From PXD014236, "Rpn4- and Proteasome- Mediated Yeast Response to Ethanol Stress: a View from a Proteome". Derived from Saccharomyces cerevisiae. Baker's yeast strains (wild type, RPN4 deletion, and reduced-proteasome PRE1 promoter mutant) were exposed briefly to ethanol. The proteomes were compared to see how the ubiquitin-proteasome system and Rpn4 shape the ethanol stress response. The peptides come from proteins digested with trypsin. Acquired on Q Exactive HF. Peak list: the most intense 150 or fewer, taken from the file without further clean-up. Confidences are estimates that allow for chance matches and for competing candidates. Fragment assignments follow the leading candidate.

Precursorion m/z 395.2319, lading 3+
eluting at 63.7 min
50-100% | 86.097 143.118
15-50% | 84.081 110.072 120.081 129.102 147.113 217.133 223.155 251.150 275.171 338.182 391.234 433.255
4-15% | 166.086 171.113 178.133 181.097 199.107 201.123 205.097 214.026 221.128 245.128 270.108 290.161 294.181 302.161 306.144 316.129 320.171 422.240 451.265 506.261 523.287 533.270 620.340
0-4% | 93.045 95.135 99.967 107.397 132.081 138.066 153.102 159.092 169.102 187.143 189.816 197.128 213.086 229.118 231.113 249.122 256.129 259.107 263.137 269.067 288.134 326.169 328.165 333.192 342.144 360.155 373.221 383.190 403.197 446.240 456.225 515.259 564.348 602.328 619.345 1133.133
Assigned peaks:
147.113 → y1
275.171 → y3
422.240 → y4
523.287 → y5
620.340 → y6
251.150 → b2
338.182 → b3
451.265 → b4
564.348 → b5
129.102 → y1-H2O
201.123 → y2-NH3
506.261 → y5-NH3
602.328 → y6-H2O
302.161 → y6-NH3²⁺
320.171 → b3-H2O
433.255 → b4-H2O
217.133 → b4-H2O²⁺
223.155 → a2
171.113 → int. PT-CO
181.097 → int. PT-H2O
199.107 → int. PT
205.097 → int. FG
221.128 → int. TF-CO
231.113 → int. TF-H2O
249.122 → int. TF
288.134 → int. TFG-H2O
306.144 → int. TFG
403.197 → int. PTFG
84.081 → immonium K-NH3
86.097 → immonium L/I
110.072 → immonium H
120.081 → immonium F
Best hit: HLSLLPTFGAK (99%)
PTMs: none
Chemical formula: C56H90N14O14
Theoretical neutral mass: 1182.6761 Da
Mass error: -1.9 ppm
Bond coverage: 8 of 10
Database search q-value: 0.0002
From protein: Pyruvate decarboxylase isozyme 1 (PDC1, P06169)
Cleavage: one end was not made by the enzyme
Residues whose order the peaks leave open: H1-L2, G9-A10